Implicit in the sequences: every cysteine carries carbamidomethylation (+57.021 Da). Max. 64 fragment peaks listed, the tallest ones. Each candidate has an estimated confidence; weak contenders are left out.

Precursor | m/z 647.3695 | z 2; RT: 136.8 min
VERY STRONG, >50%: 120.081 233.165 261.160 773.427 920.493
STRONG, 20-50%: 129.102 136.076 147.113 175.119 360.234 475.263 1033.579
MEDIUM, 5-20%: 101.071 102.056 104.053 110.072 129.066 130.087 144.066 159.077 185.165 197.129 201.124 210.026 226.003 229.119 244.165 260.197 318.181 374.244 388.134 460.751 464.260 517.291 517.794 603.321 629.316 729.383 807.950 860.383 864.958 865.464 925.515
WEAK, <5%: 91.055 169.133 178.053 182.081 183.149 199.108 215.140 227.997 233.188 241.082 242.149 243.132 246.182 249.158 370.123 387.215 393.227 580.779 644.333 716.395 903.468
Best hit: FLLFGIQDGKR
Est. probability: 0.70
Also possible: FLLFGLQN[Deamidated]GKR (0.20)
Observed mass: 1292.724 Da
Identified fragments (first sequence):
101.071 → imm. Q
120.081 → imm. F
175.119 → y(1)
233.165 → a(2)
242.149 → internal IQ
261.160 → b(2)
318.181 → internal LFG
360.234 → y(3)
374.244 → b(3)
387.215 → y(7)²⁺
460.751 → y(8)²⁺
475.263 → y(4)
517.291 → y(9)²⁺
603.321 → y(5)
773.427 → y(7)
903.468 → y(8)-NH3
920.493 → y(8)
1033.579 → y(9)

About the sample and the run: Material from Homo sapiens was analysed. Recorded for this sample: material: saphenous vein tissue; clinical group: varicose vein; extract: 4 M guanidine hydrochloride extract. Cleavage enzyme: trypsin. The technique used to fragment the peptides was HCD.